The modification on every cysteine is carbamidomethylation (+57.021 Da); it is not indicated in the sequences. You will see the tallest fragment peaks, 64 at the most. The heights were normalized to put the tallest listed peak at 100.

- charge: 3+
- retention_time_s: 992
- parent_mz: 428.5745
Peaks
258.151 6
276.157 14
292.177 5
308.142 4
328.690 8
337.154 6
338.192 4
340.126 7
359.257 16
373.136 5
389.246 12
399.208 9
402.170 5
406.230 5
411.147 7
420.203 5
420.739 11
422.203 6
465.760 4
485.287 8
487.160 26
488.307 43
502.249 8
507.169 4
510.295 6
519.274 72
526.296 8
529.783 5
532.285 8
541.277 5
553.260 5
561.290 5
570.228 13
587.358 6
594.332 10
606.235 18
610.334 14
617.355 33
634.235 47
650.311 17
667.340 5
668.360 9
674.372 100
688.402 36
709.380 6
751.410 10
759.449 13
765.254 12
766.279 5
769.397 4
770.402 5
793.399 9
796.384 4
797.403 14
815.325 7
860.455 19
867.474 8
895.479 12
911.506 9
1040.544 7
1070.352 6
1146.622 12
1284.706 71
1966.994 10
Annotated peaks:
258.151,y2-18
276.157,y2
328.690,y6-18^2
389.246,y3
488.307,y4
529.783,y9^2
610.334,b5
617.355,y5
674.372,y6
796.384,b7
860.455,y7
867.474,a8
895.479,b8
1040.544,y9-18
Best match: PKPTWGEVIEK (prob. 99%)
Elemental formula: C60H94N14O17
Calculated mass: 1282.6921 Da
Error: +7.4 ppm
Share of listed intensity explained: 32%
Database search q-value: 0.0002
Species: Phytophthora nicotianae
Observed mass: 1282.702 Da
Residues the ladder does not order: P1-K2, P3-T4, E10-K11

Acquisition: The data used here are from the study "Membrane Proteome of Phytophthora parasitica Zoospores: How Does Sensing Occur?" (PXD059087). Material from Phytophthora nicotianae was analysed. Conditions of this sample: material: zoospore flagella membrane fraction; time: zoospore stage; medium: V8 liquid medium, then 2% water agar for 7 days, zoospores released in water; extract: membrane-enriched (Mem-PER), SDS-PAGE gel band in-gel tryptic digest. The proteins were cleaved with trypsin. Analysis was carried out on timsTOF Pro.